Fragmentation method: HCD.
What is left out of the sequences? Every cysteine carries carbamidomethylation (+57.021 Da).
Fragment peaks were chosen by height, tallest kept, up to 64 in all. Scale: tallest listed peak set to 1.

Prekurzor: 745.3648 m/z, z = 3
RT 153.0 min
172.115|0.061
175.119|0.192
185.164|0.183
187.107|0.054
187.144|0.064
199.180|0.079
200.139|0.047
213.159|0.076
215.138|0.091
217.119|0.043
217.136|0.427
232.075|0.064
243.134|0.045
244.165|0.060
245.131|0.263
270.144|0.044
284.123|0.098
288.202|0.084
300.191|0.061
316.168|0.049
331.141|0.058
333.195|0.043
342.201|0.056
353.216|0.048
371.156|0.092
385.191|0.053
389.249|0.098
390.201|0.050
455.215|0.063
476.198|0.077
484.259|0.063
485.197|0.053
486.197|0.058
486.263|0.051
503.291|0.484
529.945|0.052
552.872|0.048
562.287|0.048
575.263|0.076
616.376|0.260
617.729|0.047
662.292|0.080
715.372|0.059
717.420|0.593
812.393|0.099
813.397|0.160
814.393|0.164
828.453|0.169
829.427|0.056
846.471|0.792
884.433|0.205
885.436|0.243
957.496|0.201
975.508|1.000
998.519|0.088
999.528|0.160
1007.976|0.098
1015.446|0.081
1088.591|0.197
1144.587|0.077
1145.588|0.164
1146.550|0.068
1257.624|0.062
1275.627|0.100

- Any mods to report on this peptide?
  Negative.

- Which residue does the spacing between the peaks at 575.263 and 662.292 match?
  For a gap of 87.029, the match is serine (S), with residue mass 87.032.

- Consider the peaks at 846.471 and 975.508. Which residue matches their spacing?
  The gap equals 129.037 and corresponds to glutamate (E), which has a residue mass of 129.043.

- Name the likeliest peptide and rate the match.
  1. MIACVSPADSNLEETLNTLR (prob. 99%)

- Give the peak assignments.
  175.119 y1
288.202 y2
389.249 y3
503.291 y4
616.376 y5
717.420 y6
846.471 y7
975.508 y8
1088.591 y9
245.131 b2
316.168 b3
476.198 b4
575.263 b5
662.292 b6
486.263 y4-NH3
828.453 y7-H2O
957.496 y8-H2O
217.136 a2
187.107 VS internal
187.144 TL-CO internal
215.138 TL internal
232.075 AC internal
243.134 LE internal
284.123 PAD internal
331.141 ACV internal
371.156 SPAD internal
485.197 PADSN internal

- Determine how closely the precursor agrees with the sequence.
  m/z (calc) = 745.3646; error = +0.3 ppm.